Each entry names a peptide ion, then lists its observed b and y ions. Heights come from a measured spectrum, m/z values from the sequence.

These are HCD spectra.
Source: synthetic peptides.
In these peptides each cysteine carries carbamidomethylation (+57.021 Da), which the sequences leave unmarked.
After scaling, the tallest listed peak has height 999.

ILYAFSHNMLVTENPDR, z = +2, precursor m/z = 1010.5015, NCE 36
1412.659	328 "y12"
1325.627	408 "y11"
1188.568	889 "y10"
1077.519	101 "b9"
1074.525	519 "y9"
946.478	128 "b8"
943.484	585 "y8"
897.417	111 "y15++"
830.400	434 "y7"
815.886	126 "y14++"
731.332	675 "y6"
663.317	149 "y11++"
630.284	124 "y5"
501.242	641 "y4"
461.276	137 "b4"
390.239	598 "b3"
387.199	461 "y3"
227.175	976 "b2"
175.119	999 "y1"

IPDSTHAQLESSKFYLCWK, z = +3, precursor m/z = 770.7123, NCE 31
1218.598	21 "y9"
1131.566	10 "y8"
1099.023	76 "y18++"
1092.532	9 "b10"
1050.496	73 "y17++"
1044.534	19 "y7"
992.983	36 "y16++"
949.467	8 "y15++"
916.439	68 "y6"
898.943	27 "y14++"
850.405	26 "b8"
830.414	25 "y13++"
794.895	7 "y12++"
771.383	999 "b14++"
769.370	48 "y5"
730.866	10 "y11++"
722.347	10 "b7"
697.849	9 "b13++"
651.310	6 "b6"
609.802	11 "y9++"
606.307	29 "y4"
522.770	7 "y7++"
514.251	6 "b5"
493.223	42 "y3"
425.706	24 "b8++"
333.192	40 "y2"
211.144	21 "b2"
147.113	38 "y1"

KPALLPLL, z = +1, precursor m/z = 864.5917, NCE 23
736.497	46 "y7"
733.497	108 "b7"
639.444	23 "y6"
620.413	29 "b6"
568.407	8 "y5"
523.360	999 "b5"
455.323	31 "y4"
410.276	54 "b4"
342.239	67 "y3"
297.192	18 "b3"
226.155	10 "b2"

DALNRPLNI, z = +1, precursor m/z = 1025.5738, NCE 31
910.547	999 "y8"
894.479	122 "b8"
839.510	22 "y7"
780.436	51 "b7"
726.426	27 "y6"
612.383	39 "y5"
570.299	417 "b5"
456.282	287 "y4"
414.198	44 "b4"
359.229	19 "y3"
300.155	57 "b3"
246.145	70 "y2"
187.071	18 "b2"

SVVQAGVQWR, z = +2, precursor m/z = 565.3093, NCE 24
955.500	9 "b9"
943.511	395 "y8"
844.442	737 "y7"
769.420	13 "b8"
716.384	999 "y6"
645.347	869 "y5"
641.362	51 "b7"
588.325	110 "y4"
542.293	29 "b6"
521.793	9 "y9++"
489.257	220 "y3"
485.272	183 "b5"
472.259	663 "y8++"
422.725	184 "y7++"
414.235	163 "b4"
361.198	122 "y2"
286.176	291 "b3"
187.108	479 "b2"
175.119	56 "y1"

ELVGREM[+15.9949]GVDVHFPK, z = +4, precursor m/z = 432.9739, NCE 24
898.478	7 "y8"
742.388	134 "y6"
694.343	40 "y12++"
627.361	31 "y5"
533.949	7 "y14+++"
528.293	48 "y4"
496.254	406 "y13+++"
463.231	999 "y12+++"
449.743	27 "y8++"
444.224	23 "y11+++"
421.232	8 "y7++"
391.234	50 "y3"
371.698	46 "y6++"
314.184	172 "y5++"
264.650	35 "y4++"
244.166	55 "y2"
243.134	29 "b2"
147.113	23 "y1"

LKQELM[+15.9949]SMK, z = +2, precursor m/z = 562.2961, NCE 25
1010.501	21 "y8"
977.479	51 "b8"
882.406	999 "y7"
846.439	10 "b7"
759.407	16 "b6"
754.347	255 "y6"
625.305	106 "y5"
612.372	43 "b5"
512.221	111 "y4"
505.754	507 "y8++"
499.287	48 "b4"
441.707	35 "y7++"
423.723	6 "b7++"
370.245	135 "b3"
365.185	37 "y3"
278.153	14 "y2"
242.186	462 "b2"
147.113	63 "y1"